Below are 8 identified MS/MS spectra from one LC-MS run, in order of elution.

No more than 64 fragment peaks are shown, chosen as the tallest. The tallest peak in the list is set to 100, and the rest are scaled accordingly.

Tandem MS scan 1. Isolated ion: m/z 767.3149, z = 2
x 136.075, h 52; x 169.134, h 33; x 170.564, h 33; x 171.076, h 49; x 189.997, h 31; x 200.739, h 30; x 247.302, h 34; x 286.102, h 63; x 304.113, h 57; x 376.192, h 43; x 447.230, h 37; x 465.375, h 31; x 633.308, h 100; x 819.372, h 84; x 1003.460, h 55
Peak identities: 376.192 (y3 +SNR), 447.230 (y4 +A), 633.308 (y5 +W), 819.372 (y7 +GE), 304.113 (b3 +STD), 1003.460 (y9-64), 171.076 (b2-18), 286.102 (b3-18), 136.075 (Imm-Y)
Peptide call: STDYTM(ox)GEWASNR
Confidence in the match: very likely, 90%
Precursor error: -3.2 ppm
Intensity explained: 74%
From protein: Extracellular metalloproteinase mep (mep, P46075)

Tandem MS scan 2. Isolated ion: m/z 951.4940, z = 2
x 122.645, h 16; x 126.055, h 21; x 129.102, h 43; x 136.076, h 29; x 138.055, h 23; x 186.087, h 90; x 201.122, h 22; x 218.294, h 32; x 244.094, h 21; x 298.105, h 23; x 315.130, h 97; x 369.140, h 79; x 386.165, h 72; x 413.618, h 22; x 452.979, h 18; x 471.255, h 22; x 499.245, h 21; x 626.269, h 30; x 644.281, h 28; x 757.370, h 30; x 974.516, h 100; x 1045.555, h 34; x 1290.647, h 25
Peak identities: 974.516 (y10), 1045.555 (y11 +A), 1290.647 (y14 +SSA), 186.087 (b2 +AN), 315.130 (b3 +E), 386.165 (b4 +A), 499.245 (b5 +I), 129.102 (y1-18), 201.122 (y2-17), 298.105 (b3-17), 369.140 (b4-17), 471.255 (a5), 244.094 (internal NE)
Peptide call: ANEAIISSAAPGSTTAELAK
Confidence in the match: very likely, 90%
Precursor error: -0.4 ppm
Intensity explained: 72%
From protein: Uncharacterized protein (AFUA_3G09990, Q4WXM1)

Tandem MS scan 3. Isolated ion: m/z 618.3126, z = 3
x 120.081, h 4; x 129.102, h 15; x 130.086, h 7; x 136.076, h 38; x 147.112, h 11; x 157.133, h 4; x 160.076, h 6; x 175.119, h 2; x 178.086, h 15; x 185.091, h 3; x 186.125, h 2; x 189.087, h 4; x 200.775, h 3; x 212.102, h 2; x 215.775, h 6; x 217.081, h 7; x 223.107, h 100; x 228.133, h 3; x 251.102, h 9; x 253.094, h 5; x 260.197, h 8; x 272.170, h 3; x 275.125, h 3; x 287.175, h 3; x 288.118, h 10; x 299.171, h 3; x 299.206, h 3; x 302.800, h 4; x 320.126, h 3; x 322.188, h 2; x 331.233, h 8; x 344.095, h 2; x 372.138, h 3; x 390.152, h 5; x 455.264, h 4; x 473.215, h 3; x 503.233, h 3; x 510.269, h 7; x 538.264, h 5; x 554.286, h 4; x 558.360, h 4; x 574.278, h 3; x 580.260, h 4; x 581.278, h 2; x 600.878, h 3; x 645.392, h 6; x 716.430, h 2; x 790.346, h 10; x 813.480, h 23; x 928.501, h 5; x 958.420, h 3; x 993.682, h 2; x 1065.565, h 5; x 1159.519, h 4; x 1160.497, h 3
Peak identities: 147.112 (y1 +K), 260.197 (y2 +L), 331.233 (y3 +A), 558.360 (y6 +GGI), 645.392 (y7 +S), 716.430 (y8 +A), 813.480 (y9 +P), 928.501 (y10 +D), 1065.565 (y11 +H), 251.102 (b2 +SY), 129.102 (y1-18), 130.086 (y1-17), 320.126 (b3-18), 223.107 (a2), 189.087 (internal SE-28), 217.081 (internal SE), 228.133 (internal GGI), 253.094 (internal HD), 275.125 (internal HH), 288.118 (internal SEA), 299.171 (internal GGIA), 322.188 (internal ALH), 390.152 (internal HHD), 503.233 (internal LHHD), 136.076 (Imm-Y)
Peptide call: SYSEALHHDPASGGIALK
Confidence in the match: near certain, 99%
Precursor error: +2.4 ppm
Intensity explained: 70%
From protein: BYS1 domain protein, putative (AFUA_5G01990, Q4WE72)

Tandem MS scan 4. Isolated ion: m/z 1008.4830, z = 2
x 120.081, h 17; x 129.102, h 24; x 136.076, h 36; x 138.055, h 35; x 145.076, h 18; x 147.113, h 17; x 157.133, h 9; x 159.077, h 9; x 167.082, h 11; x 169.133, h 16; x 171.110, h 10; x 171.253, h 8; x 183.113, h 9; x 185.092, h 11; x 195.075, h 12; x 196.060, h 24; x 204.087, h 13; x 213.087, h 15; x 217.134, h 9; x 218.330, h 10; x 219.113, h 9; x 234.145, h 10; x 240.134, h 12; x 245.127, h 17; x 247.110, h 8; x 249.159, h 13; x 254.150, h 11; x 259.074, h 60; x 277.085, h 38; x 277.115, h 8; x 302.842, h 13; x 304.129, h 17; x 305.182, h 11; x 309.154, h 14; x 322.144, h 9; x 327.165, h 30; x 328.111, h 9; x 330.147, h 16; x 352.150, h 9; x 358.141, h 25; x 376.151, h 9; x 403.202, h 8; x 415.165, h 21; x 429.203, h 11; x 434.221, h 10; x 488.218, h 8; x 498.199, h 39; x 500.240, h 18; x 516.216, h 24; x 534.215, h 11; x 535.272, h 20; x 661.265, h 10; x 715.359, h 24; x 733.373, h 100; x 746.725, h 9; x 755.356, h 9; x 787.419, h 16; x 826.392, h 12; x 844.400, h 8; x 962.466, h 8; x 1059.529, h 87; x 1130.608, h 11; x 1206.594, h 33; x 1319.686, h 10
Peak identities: 147.113 (y1 +K), 234.145 (y2 +S), 305.182 (y3 +A), 434.221 (y4 +E), 535.272 (y5 +T), 733.373 (y7 +PT), 1059.529 (y10 +PTQ), 1206.594 (y11 +F), 1319.686 (y12 +I), 277.085 (b2 +EM(ox)), 376.151 (b3 +V), 129.102 (y1-18), 715.359 (y7-18), 844.400 (y8-17), 213.087 (b2-64), 259.074 (b2-18), 358.141 (b3-18), 415.165 (b4-18), 516.216 (b5-18), 159.077 (internal GT), 217.134 (internal FP-28), 245.127 (internal FP), 247.110 (internal M(ox)V), 309.154 (internal PTQ-18), 327.165 (internal PTQ), 120.081 (Imm-F), 136.076 (Imm-Y)
Peptide call: EM(ox)VGTYIFPTQPTTEASK
Confidence in the match: near certain, 99%
Precursor error: -2.1 ppm
Intensity explained: 59%
From protein: Ubiquitin 3 binding protein But2 C-terminal domain-containing protein (AFUA_7G00370, Q4WA82)

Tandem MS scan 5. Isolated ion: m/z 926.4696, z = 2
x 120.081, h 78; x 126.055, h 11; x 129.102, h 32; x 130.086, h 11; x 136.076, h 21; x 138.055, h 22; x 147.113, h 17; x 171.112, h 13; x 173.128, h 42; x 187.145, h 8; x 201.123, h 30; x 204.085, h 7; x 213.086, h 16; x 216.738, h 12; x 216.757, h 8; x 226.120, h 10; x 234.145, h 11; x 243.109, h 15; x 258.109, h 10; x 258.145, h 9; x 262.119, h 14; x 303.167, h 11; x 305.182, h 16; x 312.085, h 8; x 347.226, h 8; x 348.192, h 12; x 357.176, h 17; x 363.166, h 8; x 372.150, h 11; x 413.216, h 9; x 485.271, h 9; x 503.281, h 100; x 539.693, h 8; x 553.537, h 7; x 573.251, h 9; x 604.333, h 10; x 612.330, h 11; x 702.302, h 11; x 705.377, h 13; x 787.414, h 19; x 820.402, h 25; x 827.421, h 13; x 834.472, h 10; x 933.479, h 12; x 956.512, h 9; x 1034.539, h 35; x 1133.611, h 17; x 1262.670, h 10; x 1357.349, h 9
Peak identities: 147.113 (y1 +K), 234.145 (y2 +S), 305.182 (y3 +A), 503.281 (y5 +PT), 604.333 (y6 +T), 705.377 (y7 +T), 820.402 (y8 +D), 933.479 (y9 +I), 1034.539 (y10 +T), 1133.611 (y11 +V), 1262.670 (y12 +E), 201.123 (b2 +SL), 348.192 (b3 +F), 129.102 (y1-18), 130.086 (y1-17), 485.271 (y5-18), 702.302 (b6-17), 173.128 (a2), 243.109 (internal NQ), 258.109 (internal QE), 262.119 (internal FN), 357.176 (internal QEV), 372.150 (internal NQE), 120.081 (Imm-F)
Peptide call: SLFNQEVTIDTTPTASK
Confidence in the match: near certain, 99%
Precursor error: -0.8 ppm
Intensity explained: 67%
From protein: Glycosyl hydrolase, putative (AFUA_4G00390, Q4W962)

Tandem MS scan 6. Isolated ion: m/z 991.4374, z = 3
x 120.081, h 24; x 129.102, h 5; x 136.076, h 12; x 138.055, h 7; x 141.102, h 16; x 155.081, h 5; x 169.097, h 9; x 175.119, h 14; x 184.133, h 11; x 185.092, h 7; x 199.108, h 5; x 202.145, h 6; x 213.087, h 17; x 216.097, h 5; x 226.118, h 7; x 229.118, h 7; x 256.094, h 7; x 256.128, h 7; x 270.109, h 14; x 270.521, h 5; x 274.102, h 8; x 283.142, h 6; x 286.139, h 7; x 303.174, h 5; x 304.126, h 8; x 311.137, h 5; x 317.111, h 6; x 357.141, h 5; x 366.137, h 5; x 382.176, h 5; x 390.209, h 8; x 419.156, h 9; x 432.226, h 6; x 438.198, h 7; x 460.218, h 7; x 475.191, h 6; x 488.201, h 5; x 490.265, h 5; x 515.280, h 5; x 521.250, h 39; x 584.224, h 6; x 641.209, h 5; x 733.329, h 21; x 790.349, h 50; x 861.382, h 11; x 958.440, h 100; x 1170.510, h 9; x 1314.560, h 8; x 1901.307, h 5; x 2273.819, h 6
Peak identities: 175.119 (y1 +R), 303.174 (y2 +Q), 390.209 (y3 +S), 521.250 (y4 +M), 733.329 (y6 +PD), 790.349 (y7 +G), 861.382 (y8 +A), 958.440 (y9 +P), 1170.510 (y11 +PD), 1314.560 (y13 +SG), 229.118 (b2 +ID), 286.139 (b3 +G), 141.102 (internal PA-28), 155.081 (internal GP), 169.097 (internal PA), 185.092 (internal PD-28), 199.108 (internal TP), 213.087 (internal PD), 216.097 (internal SQ), 226.118 (internal PAG), 256.094 (internal DGT-18), 256.128 (internal PAS), 270.109 (internal GPD), 274.102 (internal DGT), 283.142 (internal YF-28), 311.137 (internal YF), 357.141 (internal SGPD), 382.176 (internal YFA), 438.198 (internal PDPAG), 460.218 (internal PASGF), 120.081 (Imm-F), 136.076 (Imm-Y)
Peptide call: IDGTYFAETPASGFGGSSGPDPAGPDMSQR
Confidence in the match: very likely, 90%
Precursor error: -0.9 ppm
Intensity explained: 80%
From protein: Phosphatidylserine decarboxylase family protein (AFUA_6G00260, Q4W8Y0)

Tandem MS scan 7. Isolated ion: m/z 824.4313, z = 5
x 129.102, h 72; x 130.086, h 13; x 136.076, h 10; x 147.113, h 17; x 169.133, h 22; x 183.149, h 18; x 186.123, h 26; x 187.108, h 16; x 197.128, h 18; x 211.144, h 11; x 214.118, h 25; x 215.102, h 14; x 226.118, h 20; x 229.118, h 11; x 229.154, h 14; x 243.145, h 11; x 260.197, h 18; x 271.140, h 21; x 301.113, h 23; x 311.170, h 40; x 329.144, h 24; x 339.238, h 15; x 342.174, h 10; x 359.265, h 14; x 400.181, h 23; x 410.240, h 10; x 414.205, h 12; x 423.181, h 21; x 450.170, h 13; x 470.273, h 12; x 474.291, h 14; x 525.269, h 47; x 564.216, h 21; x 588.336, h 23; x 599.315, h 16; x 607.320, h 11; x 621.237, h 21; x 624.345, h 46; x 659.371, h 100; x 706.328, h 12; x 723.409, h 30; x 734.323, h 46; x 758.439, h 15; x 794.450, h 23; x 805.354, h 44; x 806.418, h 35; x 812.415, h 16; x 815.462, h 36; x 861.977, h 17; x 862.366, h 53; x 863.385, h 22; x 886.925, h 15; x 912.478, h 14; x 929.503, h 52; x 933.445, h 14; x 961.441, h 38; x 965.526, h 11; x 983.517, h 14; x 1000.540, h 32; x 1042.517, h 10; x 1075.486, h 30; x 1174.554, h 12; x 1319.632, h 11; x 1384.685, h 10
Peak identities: 147.113 (y1 +K), 260.197 (y2 +L), 359.265 (y3 +V), 474.291 (y4 +D), 588.336 (y5 +N), 659.371 (y6 +A), 758.439 (y7 +V), 815.462 (y8 +G), 929.503 (y9 +N), 1000.540 (y10 +A), 607.320 (y12^2 +NV), 861.977 (y17^2), 450.170 (b4), 564.216 (b5 +N), 621.237 (b6 +G), 734.323 (b7 +L), 805.354 (b8 +A), 862.366 (b9 +G), 961.441 (b10 +V), 1075.486 (b11 +N), 1174.554 (b12 +V), 886.925 (b17^2), 129.102 (y1-18), 130.086 (y1-17), 912.478 (y9-17), 983.517 (y10-17), 423.181 (b9-17^2), 706.328 (a7), 169.133 (internal PV-28), 183.149 (internal IP-28), 186.123 (internal KG), 187.108 (internal VD-28), 197.128 (internal PV), 211.144 (internal IP), 214.118 (internal VN), 215.102 (internal VD), 229.118 (internal VE), 243.145 (internal NK), 271.140 (internal GVN), 301.113 (internal AND), 311.170 (internal PVN), 329.144 (internal NVD), 339.238 (internal KIP), 342.174 (internal AGVN), 400.181 (internal VAND), 410.240 (internal PVNV), 470.273 (internal NNKI), 525.269 (internal PVNVD), 624.345 (internal PIKGNN)
Peptide call: (pyro)-QSNHNGLAGVNVENNKIPVNVDVPIKGNNVANGVANDVLK
Confidence in the match: near certain, 99%
Precursor error: -2.5 ppm
Intensity explained: 83%
From protein: Uncharacterized protein (AFUA_4G09310, Q4WPH8)

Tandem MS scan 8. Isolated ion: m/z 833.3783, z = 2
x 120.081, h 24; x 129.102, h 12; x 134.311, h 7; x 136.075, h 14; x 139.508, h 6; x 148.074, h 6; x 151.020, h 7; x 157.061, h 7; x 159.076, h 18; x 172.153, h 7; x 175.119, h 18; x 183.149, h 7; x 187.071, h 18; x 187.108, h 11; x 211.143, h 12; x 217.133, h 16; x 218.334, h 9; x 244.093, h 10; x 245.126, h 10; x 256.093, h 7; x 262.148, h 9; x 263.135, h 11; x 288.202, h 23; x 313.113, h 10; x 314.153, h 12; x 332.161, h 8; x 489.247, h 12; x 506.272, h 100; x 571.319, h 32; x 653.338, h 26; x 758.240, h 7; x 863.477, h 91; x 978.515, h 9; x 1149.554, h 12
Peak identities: 175.119 (y1 +R), 262.148 (y2 +S), 506.272 (y4 +PF), 653.338 (y5 +F), 863.477 (y7 +PL), 187.071 (b2 +DA), 244.093 (b3 +G), 245.126 (y2-17), 489.247 (y4-17), 159.076 (a2), 183.149 (internal PL-28), 211.143 (internal PL), 332.161 (internal PFS), 120.081 (Imm-F)
Peptide call: DAGNSAGDDPLFPFSR
Confidence in the match: near certain, 99%
Precursor error: -0.6 ppm
Intensity explained: 62%

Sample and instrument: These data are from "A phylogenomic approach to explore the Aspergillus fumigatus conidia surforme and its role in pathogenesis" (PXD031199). The sample: material: conidial surface peptides (trypsin shaving); medium: potato dextrose agar. The digest was prepared with trypsin. Analysis was carried out on Q Exactive HF.